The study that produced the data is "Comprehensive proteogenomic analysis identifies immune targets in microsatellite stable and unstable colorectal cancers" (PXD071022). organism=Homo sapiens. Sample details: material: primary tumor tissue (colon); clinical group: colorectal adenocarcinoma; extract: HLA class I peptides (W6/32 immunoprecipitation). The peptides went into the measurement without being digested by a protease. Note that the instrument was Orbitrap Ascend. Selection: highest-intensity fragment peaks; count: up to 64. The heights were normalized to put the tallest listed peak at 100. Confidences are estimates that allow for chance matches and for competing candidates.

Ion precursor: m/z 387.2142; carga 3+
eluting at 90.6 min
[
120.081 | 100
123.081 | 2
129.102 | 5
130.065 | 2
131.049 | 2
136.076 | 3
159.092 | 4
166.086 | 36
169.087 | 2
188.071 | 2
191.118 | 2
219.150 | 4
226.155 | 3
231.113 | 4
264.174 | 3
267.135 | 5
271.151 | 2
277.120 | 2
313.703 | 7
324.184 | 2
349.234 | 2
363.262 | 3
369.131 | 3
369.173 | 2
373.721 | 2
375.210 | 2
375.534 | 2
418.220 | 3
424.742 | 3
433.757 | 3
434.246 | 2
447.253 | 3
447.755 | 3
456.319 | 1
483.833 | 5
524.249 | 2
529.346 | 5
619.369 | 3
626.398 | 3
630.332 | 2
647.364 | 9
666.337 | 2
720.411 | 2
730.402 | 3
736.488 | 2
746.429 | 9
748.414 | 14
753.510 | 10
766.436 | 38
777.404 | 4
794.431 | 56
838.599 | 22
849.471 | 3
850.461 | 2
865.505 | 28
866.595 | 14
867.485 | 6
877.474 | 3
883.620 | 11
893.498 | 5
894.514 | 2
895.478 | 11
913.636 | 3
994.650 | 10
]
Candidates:
- KSRGFAFVTF, 0.90
PTMs: none; Elemental formula: C56H82N14O13; Share of listed intensity explained: 57%; Backbone bonds with an ion: 4 of 9
Peak labels: 120.081 -> imm F | 166.086 -> y(1) | 267.135 -> y(2) | 324.184 -> b(6)²⁺ | 447.253 -> b(8)²⁺ | 619.369 -> a(6) | 630.332 -> b(6)-NH3 | 647.364 -> b(6) | 766.436 -> a(7) | 777.404 -> b(7)-NH3 | 794.431 -> b(7) | 865.505 -> a(8) | 893.498 -> b(8)